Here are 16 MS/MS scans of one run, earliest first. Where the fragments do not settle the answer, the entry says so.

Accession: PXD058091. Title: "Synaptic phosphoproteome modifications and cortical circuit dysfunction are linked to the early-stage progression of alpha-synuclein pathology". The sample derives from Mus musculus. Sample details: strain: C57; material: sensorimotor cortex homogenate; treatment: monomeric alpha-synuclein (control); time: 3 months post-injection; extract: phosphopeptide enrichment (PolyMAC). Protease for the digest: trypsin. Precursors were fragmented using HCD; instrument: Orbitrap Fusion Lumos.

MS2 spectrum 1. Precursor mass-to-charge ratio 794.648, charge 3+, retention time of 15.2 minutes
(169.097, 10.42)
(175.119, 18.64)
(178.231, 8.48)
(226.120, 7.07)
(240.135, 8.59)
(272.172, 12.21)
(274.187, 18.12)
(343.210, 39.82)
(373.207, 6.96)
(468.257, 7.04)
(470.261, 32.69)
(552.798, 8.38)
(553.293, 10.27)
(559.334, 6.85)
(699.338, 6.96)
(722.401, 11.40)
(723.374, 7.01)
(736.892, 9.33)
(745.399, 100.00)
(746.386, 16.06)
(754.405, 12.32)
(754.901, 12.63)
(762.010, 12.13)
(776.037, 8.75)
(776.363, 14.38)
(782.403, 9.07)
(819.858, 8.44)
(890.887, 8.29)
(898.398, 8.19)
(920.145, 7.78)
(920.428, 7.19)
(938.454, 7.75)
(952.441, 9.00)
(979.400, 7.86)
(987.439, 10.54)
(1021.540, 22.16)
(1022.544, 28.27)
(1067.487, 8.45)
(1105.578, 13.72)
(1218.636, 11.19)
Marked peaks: y1 +R at 175.12 | y4 +QQK at 559.33 | y5 +Y at 722.40 | y7 +DD at 952.44 | y8 +D at 1067.49
Sequence: KS(+79.97)LDSDESEDEDDDYQQKR (35%); alternatively KSLDS(+79.97)DESEDEDDDYQQKR (30%); alternatively KSLDSDES(+79.97)EDEDDDYQQKR (25%)
Localization is not certain.

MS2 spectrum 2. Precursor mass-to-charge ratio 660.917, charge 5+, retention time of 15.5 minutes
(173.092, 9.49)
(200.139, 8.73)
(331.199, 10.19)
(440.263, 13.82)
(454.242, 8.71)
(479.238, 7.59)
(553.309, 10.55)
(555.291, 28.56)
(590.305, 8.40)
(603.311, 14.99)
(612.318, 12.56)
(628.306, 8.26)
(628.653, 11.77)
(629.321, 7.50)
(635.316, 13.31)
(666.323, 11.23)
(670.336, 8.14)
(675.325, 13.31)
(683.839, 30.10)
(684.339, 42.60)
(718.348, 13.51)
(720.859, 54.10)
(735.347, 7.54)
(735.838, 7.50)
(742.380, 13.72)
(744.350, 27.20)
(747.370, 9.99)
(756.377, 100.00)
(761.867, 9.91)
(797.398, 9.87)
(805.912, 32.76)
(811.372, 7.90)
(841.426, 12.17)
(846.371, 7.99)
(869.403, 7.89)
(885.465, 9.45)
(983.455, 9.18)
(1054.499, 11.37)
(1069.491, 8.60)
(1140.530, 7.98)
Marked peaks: y4 at 440.26 | b2 +TA at 173.09 | b7 at 629.32 | b15²⁺ at 720.86 | b16²⁺ +A at 756.38 | b17²⁺ +V at 805.91 | b18²⁺ +A at 841.43 | b19³⁺ +S at 590.31 | y6-NH3 at 666.32 | b16-H2O²⁺ at 747.37 | b17-NH3²⁺ at 797.40 | internal AK at 200.14 | internal AERP at 454.24 | internal PSKANG at 555.29
Sequence: TAAKGEATAERPGEAAVASS(+79.97)PSKANGQENGHVK (50%); alternatively TAAKGEATAERPGEAAVASSPS(+79.97)KANGQENGHVK (30%); alternatively TAAKGEATAERPGEAAVAS(+79.97)SPSKANGQENGHVK (10%)
Localization is not certain.

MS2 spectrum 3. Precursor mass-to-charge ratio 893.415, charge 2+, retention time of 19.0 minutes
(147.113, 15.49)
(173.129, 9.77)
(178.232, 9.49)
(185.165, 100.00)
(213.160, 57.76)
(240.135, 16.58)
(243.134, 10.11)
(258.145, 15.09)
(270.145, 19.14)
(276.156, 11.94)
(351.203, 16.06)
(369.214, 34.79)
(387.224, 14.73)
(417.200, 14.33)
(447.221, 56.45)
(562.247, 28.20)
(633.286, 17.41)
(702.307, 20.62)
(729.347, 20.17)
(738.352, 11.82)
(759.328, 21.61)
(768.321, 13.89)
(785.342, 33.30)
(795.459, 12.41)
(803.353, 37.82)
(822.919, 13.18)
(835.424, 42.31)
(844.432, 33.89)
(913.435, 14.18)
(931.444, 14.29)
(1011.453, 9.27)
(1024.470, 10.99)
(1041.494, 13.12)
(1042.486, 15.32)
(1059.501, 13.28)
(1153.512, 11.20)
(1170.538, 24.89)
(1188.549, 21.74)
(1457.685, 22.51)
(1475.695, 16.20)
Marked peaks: y1 +K at 147.11 | y2 +E at 276.16 | y4 +GN at 447.22 | y5 +D at 562.25 | y6 +A at 633.29 | b2 +VI at 213.16 | b4 +SS at 387.22 | y2-H2O at 258.15 | y7-H3PO4 at 702.31 | y8-H3PO4 at 803.35 | y9-H3PO4 at 931.44 | y10-H3PO4 at 1059.50 | y11-H3PO4 at 1188.55 | y14-H3PO4 at 1475.70 | y14-H3PO4²⁺ at 738.35 | b4-H2O at 369.21 | a2 at 185.17 | precursor-H3PO4²⁺ at 844.43 | internal IE at 243.13 | internal SSIE at 417.20
Sequence: VISSIEQKTS(+79.97)ADGNEK (95%)

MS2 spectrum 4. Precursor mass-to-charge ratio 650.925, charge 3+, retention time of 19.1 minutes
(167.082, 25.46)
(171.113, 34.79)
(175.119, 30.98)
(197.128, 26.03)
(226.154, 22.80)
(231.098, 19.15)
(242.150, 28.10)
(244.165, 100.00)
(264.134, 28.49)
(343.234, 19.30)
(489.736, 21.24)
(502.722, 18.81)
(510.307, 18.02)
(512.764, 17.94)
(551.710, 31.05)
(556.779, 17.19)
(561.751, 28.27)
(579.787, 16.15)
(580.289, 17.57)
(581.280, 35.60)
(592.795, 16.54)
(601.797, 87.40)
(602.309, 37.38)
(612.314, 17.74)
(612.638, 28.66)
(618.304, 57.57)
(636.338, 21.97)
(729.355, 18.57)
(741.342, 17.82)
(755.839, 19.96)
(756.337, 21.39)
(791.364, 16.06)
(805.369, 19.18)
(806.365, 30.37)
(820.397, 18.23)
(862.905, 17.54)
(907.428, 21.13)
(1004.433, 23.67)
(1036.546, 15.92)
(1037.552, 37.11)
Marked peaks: y1 +R at 175.12 | y5 at 581.28 | y9²⁺ at 551.71 | b2 +VA at 171.11 | b3 +A at 242.15 | y9-H3PO4 at 1004.43 | y9-H3PO4²⁺ at 502.72
Sequence: VAAAAGSGPS(+79.97)PPC(+57.02)S(+79.97)PGHDR (65%); alternatively VAAAAGS(+79.97)GPSPPC(+57.02)S(+79.97)PGHDR (20%)
Localization is not certain.

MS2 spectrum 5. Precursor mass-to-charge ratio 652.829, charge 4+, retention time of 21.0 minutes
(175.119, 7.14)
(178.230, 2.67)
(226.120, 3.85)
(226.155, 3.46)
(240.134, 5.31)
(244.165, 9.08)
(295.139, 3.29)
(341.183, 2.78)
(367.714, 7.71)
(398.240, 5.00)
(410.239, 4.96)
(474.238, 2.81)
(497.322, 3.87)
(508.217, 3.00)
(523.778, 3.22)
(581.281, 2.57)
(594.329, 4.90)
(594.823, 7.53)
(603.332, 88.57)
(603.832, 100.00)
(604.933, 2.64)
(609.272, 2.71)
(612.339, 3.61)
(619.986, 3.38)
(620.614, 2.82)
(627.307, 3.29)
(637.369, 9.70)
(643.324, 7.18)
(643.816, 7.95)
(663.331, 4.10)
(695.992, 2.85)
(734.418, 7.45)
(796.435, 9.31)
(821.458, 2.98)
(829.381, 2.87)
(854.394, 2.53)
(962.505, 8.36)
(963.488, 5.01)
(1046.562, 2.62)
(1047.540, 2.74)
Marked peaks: y2 +PK at 244.17 | y4 +PG at 398.24 | y7 +PAA at 637.37 | y8 +P at 734.42 | y8²⁺ at 367.71 | y9 +S at 821.46 | y12 +PGA at 1046.56 | y2-H2O at 226.16 | y14-NH3²⁺ at 643.32 | b4-H2O at 295.14
Sequence: GGTPPQQQQQQQQQPGASPPAAPGPK (60%); alternatively other (40%)

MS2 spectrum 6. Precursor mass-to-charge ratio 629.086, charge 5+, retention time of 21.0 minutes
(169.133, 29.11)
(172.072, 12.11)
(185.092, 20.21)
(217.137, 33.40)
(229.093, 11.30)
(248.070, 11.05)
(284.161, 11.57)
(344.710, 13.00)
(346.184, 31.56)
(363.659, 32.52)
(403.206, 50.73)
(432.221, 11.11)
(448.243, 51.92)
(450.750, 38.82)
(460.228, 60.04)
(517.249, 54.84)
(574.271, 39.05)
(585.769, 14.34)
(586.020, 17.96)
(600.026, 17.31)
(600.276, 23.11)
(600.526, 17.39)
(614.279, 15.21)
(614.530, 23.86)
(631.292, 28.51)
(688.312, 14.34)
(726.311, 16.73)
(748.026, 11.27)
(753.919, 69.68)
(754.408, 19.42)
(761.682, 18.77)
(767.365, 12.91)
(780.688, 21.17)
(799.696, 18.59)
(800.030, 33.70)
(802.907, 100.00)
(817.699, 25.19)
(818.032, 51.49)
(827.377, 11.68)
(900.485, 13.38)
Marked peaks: y4 at 346.18 | y5 +G at 403.21 | y6 +G at 460.23 | y7 +G at 517.25 | y8 +G at 574.27 | y9 +G at 631.29 | y10 +G at 688.31 | y30³⁺ at 800.03 | b23³⁺ at 761.68 | b24³⁺ +G at 780.69 | b25³⁺ +G at 799.70 | b4-H3PO4 at 448.24 | b6-H2O at 726.31 | b6-H2O²⁺ at 363.66 | internal GGG at 172.07 | internal GGGG at 229.09
Sequence: RAHT(+79.97)PTPGIYMGRPTHSGGGGGGGGGGGGGGGGGGR (85%); alternatively RAHTPT(+79.97)PGIYMGRPTHSGGGGGGGGGGGGGGGGGGR (5%)
Localization is not certain.

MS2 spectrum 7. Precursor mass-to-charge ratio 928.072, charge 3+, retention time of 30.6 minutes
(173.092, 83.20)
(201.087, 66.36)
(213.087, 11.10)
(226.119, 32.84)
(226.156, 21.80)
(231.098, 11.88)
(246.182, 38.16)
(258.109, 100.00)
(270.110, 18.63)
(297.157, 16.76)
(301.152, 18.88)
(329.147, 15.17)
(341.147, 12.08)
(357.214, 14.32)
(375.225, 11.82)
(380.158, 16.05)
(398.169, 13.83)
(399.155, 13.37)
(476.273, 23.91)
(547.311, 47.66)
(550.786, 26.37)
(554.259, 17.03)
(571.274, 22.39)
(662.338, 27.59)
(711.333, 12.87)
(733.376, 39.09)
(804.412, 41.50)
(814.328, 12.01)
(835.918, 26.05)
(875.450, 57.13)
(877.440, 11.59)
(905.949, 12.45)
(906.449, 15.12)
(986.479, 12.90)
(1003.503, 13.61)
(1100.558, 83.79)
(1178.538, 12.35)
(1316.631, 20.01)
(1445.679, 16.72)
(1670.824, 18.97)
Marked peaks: y2 +VK at 246.18 | y3 +E at 375.23 | y4 +T at 476.27 | y5 +A at 547.31 | y6 +D at 662.34 | y7 +A at 733.38 | y8 +A at 804.41 | y9 +A at 875.45 | y10 +Q at 1003.50 | y11 +P at 1100.56 | y11²⁺ at 550.79 | y13 +SE at 1316.63 | y14 +E at 1445.68 | y16 +PK at 1670.82 | y16²⁺ at 835.92 | b2 +AE at 201.09 | b3 +G at 258.11 | b4 +A at 329.15 | y3-H2O at 357.21 | y10-NH3 at 986.48 | y17-H3PO4²⁺ at 877.44 | y18-H3PO4²⁺ at 905.95 | y23-H3PO4²⁺ at 1178.54 | a2 at 173.09 | a4 at 301.15 | internal TE-H2O at 213.09 | internal PQ at 226.12 | internal PK at 226.16 | internal TE at 231.10 | internal PQA at 297.16 | internal PQAAAD at 554.26 | internal PKESE at 571.27 | y18-H3PO4²⁺ 13C at 906.45
Sequence: AEGAGTEEEGT(+79.97)PKESEPQAAADATEVK (99%)

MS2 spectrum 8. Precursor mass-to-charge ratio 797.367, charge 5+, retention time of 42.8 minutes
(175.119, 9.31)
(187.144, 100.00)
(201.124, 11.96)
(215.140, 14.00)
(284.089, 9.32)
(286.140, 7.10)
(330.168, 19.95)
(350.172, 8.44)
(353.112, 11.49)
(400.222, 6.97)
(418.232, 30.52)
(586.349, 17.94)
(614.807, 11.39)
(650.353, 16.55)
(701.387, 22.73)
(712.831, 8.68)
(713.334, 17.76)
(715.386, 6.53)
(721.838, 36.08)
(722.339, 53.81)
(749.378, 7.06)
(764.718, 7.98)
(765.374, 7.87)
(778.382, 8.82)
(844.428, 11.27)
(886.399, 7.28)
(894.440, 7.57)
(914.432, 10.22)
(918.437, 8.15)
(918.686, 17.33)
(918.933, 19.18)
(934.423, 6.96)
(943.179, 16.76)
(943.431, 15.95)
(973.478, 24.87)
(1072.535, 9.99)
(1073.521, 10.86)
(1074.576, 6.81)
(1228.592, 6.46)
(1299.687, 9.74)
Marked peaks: y4 at 418.23 | y7 +PSV at 701.39 | y11 at 1074.58 | y13 +PQ at 1299.69 | y13²⁺ at 650.35 | b2 +TI at 215.14 | b3 +D at 330.17 | y4-H2O at 400.22 | a2 at 187.14 | internal DLG at 286.14
Sequence: TIDLGAAAHYTGDKAS(+79.97)PDQNASTHT(+79.97)PQSSAKPSVPSSK (15%); alternatively TIDLGAAAHYTGDKAS(+79.97)PDQNAS(+79.97)THTPQSSAKPSVPSSK (10%); alternatively TIDLGAAAHYTGDKAS(+79.97)PDQNAST(+79.97)HTPQSSAKPSVPSSK (5%); alternatively TIDLGAAAHYT(+79.97)GDKAS(+79.97)PDQNASTHTPQSSAKPSVPSSK (5%); alternatively other (65%)
Localization is not certain.

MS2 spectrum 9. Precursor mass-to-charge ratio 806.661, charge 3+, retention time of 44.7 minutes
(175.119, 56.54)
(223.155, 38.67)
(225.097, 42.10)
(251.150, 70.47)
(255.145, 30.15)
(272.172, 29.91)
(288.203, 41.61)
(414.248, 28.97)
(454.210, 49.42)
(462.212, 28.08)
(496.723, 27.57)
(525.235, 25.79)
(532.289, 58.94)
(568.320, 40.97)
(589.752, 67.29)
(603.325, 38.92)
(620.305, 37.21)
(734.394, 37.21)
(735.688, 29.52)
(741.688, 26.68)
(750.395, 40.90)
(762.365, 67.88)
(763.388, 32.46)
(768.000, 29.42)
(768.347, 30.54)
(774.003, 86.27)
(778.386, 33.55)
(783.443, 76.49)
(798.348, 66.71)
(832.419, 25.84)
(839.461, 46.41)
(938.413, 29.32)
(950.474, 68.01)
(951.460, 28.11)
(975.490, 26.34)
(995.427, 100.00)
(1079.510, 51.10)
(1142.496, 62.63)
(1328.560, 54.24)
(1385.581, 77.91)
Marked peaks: y1 +R at 175.12 | y2 +L at 288.20 | y7 at 938.41 | y8 +G at 995.43 | y9 +F at 1142.50 | y11 +GE at 1328.56 | y12 +G at 1385.58 | b2-H2O at 225.10 | b7-H3PO4 at 798.35 | b9-H3PO4²⁺ at 496.72 | b11-H3PO4²⁺ at 589.75 | precursor-H3PO4³⁺ at 774.00
Sequence: NQRNES(+79.97)SHGGEFGC(+57.02)TMEELR (60%); alternatively NQRNESS(+79.97)HGGEFGC(+57.02)TMEELR (35%)
Localization is not certain.

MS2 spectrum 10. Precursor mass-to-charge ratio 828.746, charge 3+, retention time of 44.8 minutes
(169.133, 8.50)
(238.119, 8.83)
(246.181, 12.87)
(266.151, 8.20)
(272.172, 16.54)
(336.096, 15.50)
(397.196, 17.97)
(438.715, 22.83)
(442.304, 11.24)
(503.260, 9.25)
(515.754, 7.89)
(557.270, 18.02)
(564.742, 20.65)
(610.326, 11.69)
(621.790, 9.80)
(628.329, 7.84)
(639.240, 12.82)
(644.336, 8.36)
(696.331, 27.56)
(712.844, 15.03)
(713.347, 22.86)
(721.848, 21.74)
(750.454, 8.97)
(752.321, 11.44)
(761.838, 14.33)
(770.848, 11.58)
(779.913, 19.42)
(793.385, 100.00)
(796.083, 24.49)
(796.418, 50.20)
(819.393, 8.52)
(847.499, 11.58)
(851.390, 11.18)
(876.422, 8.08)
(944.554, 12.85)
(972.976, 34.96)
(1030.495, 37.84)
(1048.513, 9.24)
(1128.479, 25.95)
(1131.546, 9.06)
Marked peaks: y2 +VK at 246.18 | y4 +PV at 442.30 | y7 +PPN at 750.45 | y8 +P at 847.50 | y9 +P at 944.55 | b6 at 644.34 | b13²⁺ at 770.85 | b7-H3PO4 at 713.35 | b10-H3PO4²⁺ at 557.27 | b11-H3PO4²⁺ at 621.79 | b13-H3PO4²⁺ at 721.85 | b13-H2O²⁺ at 761.84 | b18-H3PO4²⁺ at 972.98 | precursor-H3PO4³⁺ at 796.08 | internal PPPPN at 503.26 | precursor-H3PO4³⁺ 13C at 796.42
Sequence: TGIRTDS(+79.97)REDEISPPPPNPVVK (70%); alternatively TGIRTDSREDEIS(+79.97)PPPPNPVVK (10%); alternatively other (20%)
Localization is not certain.

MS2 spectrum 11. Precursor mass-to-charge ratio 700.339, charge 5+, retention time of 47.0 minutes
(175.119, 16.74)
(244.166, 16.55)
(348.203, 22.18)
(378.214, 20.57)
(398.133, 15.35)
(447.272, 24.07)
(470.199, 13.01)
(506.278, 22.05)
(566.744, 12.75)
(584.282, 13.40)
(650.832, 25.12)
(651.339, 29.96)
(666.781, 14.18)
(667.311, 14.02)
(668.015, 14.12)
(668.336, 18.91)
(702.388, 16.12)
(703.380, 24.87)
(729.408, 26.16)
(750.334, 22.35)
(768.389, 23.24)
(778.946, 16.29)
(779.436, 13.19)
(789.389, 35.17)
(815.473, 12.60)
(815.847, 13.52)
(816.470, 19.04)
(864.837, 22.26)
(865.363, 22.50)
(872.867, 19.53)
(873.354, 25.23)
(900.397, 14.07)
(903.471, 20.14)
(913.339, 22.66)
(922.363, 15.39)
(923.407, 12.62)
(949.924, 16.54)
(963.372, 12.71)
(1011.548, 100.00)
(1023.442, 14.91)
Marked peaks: y2 +PK at 244.17 | y9 at 1011.55 | y9²⁺ at 506.28 | y13²⁺ at 729.41 | y14²⁺ +V at 778.95 | y21³⁺ at 789.39 | b9²⁺ at 566.74 | b14²⁺ at 864.84 | b11-H3PO4²⁺ at 666.78 | b14-H3PO4²⁺ at 815.85 | b15-H3PO4²⁺ at 872.87 | b15-NH3²⁺ at 913.34 | internal PIH at 348.20 | internal VPIH at 447.27
Sequence: QMSDRRENDMS(+79.97)PSNNVVPIHVPPTTENKPK (80%); alternatively QMSDRRENDMSPS(+79.97)NNVVPIHVPPTTENKPK (5%)
Localization is not certain.

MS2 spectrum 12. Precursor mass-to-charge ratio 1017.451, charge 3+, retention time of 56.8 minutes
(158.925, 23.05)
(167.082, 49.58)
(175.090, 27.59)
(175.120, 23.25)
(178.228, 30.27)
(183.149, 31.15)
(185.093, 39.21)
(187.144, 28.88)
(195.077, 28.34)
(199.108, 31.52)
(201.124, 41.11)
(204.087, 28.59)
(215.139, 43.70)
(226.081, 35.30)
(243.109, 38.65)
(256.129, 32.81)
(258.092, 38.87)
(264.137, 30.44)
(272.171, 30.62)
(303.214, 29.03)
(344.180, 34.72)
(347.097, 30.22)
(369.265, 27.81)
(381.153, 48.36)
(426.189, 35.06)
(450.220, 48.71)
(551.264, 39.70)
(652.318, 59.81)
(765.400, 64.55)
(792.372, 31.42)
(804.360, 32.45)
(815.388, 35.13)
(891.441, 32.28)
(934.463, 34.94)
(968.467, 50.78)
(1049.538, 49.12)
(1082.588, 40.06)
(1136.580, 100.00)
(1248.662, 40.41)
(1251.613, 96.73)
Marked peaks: y4 at 450.22 | y5 +T at 551.26 | y6 +T at 652.32 | y7 +L at 765.40 | y10 +GIN at 1049.54 | y11 +S at 1136.58 | y12 +D at 1251.61 | b2 +QN at 243.11 | b2-NH3 at 226.08
Sequence: QNSS(+79.97)PPSSLNKNNS(+79.97)AIDSGINLTTDTSK (15%); alternatively QNSS(+79.97)PPSS(+79.97)LNKNNSAIDSGINLTTDTSK (15%); alternatively QNSS(+79.97)PPS(+79.97)SLNKNNSAIDSGINLTTDTSK (15%); alternatively QNS(+79.97)S(+79.97)PPSSLNKNNSAIDSGINLTTDTSK (15%); alternatively other (40%)
Localization is not certain.

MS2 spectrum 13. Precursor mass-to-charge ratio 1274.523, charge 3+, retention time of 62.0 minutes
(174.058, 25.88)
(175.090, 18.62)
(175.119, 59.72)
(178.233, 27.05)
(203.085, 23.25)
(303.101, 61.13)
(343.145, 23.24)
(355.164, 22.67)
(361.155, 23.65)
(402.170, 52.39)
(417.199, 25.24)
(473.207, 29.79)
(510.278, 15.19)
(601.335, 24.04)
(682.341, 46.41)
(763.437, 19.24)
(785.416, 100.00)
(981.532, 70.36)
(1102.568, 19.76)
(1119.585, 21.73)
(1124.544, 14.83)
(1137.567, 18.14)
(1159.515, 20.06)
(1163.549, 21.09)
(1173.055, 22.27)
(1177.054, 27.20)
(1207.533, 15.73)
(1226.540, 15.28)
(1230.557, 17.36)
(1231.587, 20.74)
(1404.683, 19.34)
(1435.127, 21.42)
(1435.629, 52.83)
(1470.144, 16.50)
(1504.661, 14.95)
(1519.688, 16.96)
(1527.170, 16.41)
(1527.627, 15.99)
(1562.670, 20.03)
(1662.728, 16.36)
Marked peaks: y1 +R at 175.12 | y4 +PHT at 510.28 | y6 +PR at 763.44 | b1 +(+42.01)-M at 174.06 | b2 +E at 303.10 | b3 +V at 402.17 | b4 +A at 473.21
Sequence: (+42.01)-MEVAEANS(+79.97)PTEEEEEEEEEGEETISEPRPHTR (35%); alternatively (+42.01)-MEVAEANSPTEEEEEEEEEGEETIS(+79.97)EPRPHTR (10%); alternatively (+42.01)-MEVAEANSPTEEEEEEEEEGEET(+79.97)ISEPRPHTR (5%); alternatively other (50%)
Localization is not certain.

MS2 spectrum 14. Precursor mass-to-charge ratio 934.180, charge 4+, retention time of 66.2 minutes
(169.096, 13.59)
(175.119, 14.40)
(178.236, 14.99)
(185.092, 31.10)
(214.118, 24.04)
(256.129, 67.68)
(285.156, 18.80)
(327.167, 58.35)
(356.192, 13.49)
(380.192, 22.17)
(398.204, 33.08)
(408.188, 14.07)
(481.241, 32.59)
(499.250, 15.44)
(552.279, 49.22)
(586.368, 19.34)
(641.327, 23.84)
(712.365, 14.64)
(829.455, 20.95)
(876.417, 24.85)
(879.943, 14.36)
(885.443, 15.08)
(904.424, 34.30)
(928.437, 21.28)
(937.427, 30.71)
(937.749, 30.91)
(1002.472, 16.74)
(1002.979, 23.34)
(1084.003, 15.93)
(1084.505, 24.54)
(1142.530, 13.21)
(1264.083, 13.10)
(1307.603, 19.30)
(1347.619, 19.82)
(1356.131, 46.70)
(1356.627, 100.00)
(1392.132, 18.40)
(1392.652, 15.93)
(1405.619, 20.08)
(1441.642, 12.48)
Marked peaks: y1 +R at 175.12 | y5 at 586.37 | y7 +QD at 829.46 | b2 +(+42.01)-AA at 185.09 | b3 +A at 256.13 | b4 +A at 327.17 | b5 +A at 398.20 | b6 +T at 499.25 | b8 +AA at 641.33 | b9 +A at 712.37 | y10-H3PO4 at 1142.53 | y24-H3PO4²⁺ at 1264.08 | y25-H3PO4²⁺ at 1307.60 | y26-H3PO4²⁺ at 1356.13 | b5-H2O at 380.19 | b6-H2O at 481.24 | b7-H2O at 552.28 | internal AP at 169.10 | internal AAA at 214.12 | internal AAAA at 285.16 | y26-H3PO4²⁺ 13C at 1356.63
Sequence: (+42.01)-AAAAATAAAAAAPSGGGGGGEEERLEEKS(+79.97)EDQDLQGLR (85%); alternatively (+42.01)-AAAAATAAAAAAPS(+79.97)GGGGGGEEERLEEKSEDQDLQGLR (5%)
Localization is not certain.

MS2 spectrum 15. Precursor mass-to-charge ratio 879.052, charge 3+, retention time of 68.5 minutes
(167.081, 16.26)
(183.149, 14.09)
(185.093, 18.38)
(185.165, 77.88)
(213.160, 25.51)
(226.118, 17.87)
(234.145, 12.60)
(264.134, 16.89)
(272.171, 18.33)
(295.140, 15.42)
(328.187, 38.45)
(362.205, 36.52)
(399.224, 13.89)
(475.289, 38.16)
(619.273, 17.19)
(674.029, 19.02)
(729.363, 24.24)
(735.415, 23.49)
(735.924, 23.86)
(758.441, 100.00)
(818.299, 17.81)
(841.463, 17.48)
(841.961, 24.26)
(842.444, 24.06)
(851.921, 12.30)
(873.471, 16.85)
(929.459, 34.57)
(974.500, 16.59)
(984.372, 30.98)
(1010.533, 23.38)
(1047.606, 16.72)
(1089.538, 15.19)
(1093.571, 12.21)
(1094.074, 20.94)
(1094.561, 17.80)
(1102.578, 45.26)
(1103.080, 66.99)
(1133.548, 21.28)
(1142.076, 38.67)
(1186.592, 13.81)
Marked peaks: y2 +SK at 234.15 | y4 +GA at 362.21 | y5 +L at 475.29 | y8 +PSV at 758.44 | y9 +D at 873.47 | y11 +DT at 1089.54 | b2 +LV at 213.16 | b3 +D at 328.19 | b4 +A at 399.22 | a2 at 185.17
Sequence: LVDAIC(+57.02)DKMSDS(+79.97)MDTDPSVLGASK (55%); alternatively LVDAIC(+57.02)DKMS(+79.97)DSMDTDPSVLGASK (30%)
Localization is not certain.

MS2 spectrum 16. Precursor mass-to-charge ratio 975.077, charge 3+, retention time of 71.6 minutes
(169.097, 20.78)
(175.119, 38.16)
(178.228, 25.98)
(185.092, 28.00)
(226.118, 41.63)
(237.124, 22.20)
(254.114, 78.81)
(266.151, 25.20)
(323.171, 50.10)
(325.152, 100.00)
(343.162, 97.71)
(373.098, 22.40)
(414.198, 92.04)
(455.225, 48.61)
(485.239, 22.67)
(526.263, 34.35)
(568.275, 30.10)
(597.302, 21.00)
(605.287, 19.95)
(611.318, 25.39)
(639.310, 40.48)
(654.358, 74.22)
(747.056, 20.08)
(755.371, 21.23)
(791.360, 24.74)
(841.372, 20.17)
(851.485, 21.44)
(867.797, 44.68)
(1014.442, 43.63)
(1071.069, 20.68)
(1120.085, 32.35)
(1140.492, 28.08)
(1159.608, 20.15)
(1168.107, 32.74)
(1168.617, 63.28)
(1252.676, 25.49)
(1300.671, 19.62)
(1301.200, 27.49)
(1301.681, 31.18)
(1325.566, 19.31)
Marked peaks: y7 at 605.29 | y9 +GE at 791.36 | b2 +(+42.01)-AA at 185.09 | b4 +SA at 343.16 | b5 +A at 414.20 | b6 +A at 485.24 | y12-H3PO4 at 1014.44 | b3-H2O at 254.11 | b4-H2O at 325.15 | b7-H2O at 568.28 | b8-H2O at 639.31
Sequence: (+42.01)-AASAAATAAASAATAASAASGS(+79.97)PGS(+79.97)GEGSAGGEK (25%); alternatively (+42.01)-AASAAATAAAS(+79.97)AATAASAASGSPGS(+79.97)GEGSAGGEK (10%); alternatively (+42.01)-AASAAAT(+79.97)AAASAATAASAASGSPGS(+79.97)GEGSAGGEK (5%); alternatively other (60%)
Localization is not certain.